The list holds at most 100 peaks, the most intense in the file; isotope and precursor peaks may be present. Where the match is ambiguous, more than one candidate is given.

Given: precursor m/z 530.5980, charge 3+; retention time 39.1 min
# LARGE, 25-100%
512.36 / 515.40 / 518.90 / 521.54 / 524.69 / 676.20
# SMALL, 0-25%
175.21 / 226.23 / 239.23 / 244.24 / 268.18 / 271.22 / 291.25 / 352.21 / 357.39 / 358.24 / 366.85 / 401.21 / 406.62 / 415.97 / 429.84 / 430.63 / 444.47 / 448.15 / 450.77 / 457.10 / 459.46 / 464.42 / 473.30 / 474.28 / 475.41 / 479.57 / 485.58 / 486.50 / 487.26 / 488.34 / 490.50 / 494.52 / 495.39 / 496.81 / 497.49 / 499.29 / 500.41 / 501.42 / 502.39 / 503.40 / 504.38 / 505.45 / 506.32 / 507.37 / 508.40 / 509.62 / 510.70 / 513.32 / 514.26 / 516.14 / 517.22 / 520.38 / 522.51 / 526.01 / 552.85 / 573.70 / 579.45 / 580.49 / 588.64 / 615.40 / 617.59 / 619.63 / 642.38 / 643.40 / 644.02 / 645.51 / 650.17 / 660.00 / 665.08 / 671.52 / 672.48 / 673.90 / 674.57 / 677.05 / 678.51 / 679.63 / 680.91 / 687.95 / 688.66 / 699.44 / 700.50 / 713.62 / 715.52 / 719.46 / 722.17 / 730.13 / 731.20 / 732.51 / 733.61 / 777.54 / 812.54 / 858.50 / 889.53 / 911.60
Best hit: KDEIEGWSNSSLPK [99%]
PTMs: none | Chemical formula: C69H108N18O25 | Calculated monoisotopic mass: 1588.7733 Da | Precursor mass error: -0.7 ppm | Bonds covered: 6 of 13 | Source protein: Nesprin-1 (Syne1, Q6ZWR6) | Residues: 2204-2217 | Taxon: Mus musculus | Measured neutral mass: 1588.772 Da
Annotated peaks: 244.24 is y2 or b2, 357.39 is y3, 366.85 is y7++, 429.84 is b7++, 444.47 is y4, 473.30 is b8++, 488.34 is y9++, 521.54 is b9-H2O++, 524.69 is prec-H2O+++, 615.40 is b5, 645.51 is y6, 665.08 is b12-H2O++ or y12-H2O++, 672.48 is b6, 673.90 is y12++ or b12++, 732.51 is y7, 733.61 is y7 isotope, 858.50 is b7

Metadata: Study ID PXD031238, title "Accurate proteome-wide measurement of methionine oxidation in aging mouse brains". The material is from Mus musculus. Cortex lysed in SDS/TEAB, oxidized with 18O or 16O H2O2, reduced, alkylated, S-trap trypsin digest; light/heavy titration mixes, high-pH C18 spin fractionation; nanoLC C18 on Orbitrap Fusion Lumos, DDA with ion-trap CID MS2. Conditions of this sample: strain: C57BL/6; material: brain cortex. Enzyme used for proteolysis: trypsin. MS2 spectra: CID, acquired on Orbitrap Fusion Lumos. Low-resolution MS/MS; allow 0.5 m/z on fragment masses.